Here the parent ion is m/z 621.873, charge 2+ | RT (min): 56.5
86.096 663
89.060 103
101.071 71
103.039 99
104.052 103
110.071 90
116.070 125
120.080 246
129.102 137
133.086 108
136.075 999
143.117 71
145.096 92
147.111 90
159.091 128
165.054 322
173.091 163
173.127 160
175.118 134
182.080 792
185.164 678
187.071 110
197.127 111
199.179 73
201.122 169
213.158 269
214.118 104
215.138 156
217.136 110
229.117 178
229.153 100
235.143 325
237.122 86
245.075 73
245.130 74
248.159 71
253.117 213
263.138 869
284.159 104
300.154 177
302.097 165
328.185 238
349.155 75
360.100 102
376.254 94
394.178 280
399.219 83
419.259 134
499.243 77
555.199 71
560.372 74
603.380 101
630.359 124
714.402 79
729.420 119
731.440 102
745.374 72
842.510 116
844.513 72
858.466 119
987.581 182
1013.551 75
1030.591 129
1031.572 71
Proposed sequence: DVNVAIAAIKTK
Reliability: probable, 90%
Competing matches: nothing close
Explained intensity: 10%
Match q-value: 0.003
Species: Homo sapiens
Order not fixed by the main ion series: D1-A5, I6-A7, A8-I9
Identified fragments:
86.096 663 imm(L/I)
89.060 103 ?
101.071 71 ?
103.039 99 ?
104.052 103 ?
110.071 90 ?
116.070 125 ?
120.080 246 ?
129.102 137 y(1)-18
133.086 108 ?
136.075 999 ?
143.117 71 ?
145.096 92 ?
147.111 90 y(1)
159.091 128 ?
165.054 322 ?
173.091 163 ?
173.127 160 ?
175.118 134 ?
182.080 792 ?
185.164 678 ?
187.071 110 ?
197.127 111 ?
199.179 73 ?
201.122 169 ?
213.158 269 ?
214.118 104 ?
215.138 156 ?
217.136 110 ?
229.117 178 ?
229.153 100 ?
235.143 325 ?
237.122 86 ?
245.075 73 ?
245.130 74 ?
248.159 71 y(2)
253.117 213 ?
263.138 869 ?
284.159 104 ?
300.154 177 ?
302.097 165 ?
328.185 238 ?
349.155 75 ?
360.100 102 ?
376.254 94 y(3)
394.178 280 ?
399.219 83 ?
419.259 134 ?
499.243 77 b(5)
555.199 71 ?
560.372 74 y(5)
603.380 101 ?
630.359 124 ?
714.402 79 ?
729.420 119 ?
731.440 102 ?
745.374 72 ?
842.510 116 ?
844.513 72 ?
858.466 119 ?
987.581 182 ?
1013.551 75 ?
1030.591 129 ?
1031.572 71 ?

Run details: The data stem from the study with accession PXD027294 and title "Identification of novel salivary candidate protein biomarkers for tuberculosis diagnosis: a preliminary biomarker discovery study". Derived from Homo sapiens. Experimental condition: material: saliva. Digestion enzyme: trypsin. Fragmentation by HCD; spectra measured on Q Exactive.